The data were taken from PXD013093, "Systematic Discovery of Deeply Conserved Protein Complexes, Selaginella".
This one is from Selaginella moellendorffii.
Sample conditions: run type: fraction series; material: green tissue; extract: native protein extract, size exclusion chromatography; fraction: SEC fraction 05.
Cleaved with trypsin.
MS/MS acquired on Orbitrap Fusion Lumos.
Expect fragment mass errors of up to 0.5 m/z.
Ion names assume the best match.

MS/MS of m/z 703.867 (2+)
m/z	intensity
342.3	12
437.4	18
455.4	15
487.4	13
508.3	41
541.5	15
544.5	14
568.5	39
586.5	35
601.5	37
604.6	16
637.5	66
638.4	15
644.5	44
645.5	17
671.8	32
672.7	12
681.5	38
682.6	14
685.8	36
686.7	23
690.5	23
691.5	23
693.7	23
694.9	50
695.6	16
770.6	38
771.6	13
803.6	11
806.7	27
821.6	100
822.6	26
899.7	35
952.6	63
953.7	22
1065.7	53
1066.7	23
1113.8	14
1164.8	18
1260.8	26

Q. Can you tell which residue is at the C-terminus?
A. Lysine (K)

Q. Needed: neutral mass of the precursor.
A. Using (m/z − 1.00728) × 2, the mass is 1405.719 Da.

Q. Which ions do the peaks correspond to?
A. 342.3 -> b3 | 437.4 -> b4-18 | 455.4 -> b4 | 508.3 -> y4 | 568.5 -> b5-18 | 586.5 -> b5 | 637.5 -> y5 | 638.4 -> y5 13C | 681.5 -> b6-18 | 682.6 -> b6-18 13C | 690.5 -> y6-18 | 694.9 -> parent-18(2+) | 770.6 -> b7 | 771.6 -> b7 13C | 803.6 -> y7-18 | 821.6 -> y7 | 822.6 -> y7 13C | 899.7 -> b8 | 952.6 -> y8 | 953.7 -> y8 13C | 1065.7 -> y9 | 1066.7 -> y9 13C | 1113.8 -> b10 | 1164.8 -> y10 | 1260.8 -> b11

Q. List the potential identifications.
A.
- ELVLMLAEDVM[+15.9949]K (confidence 0.99)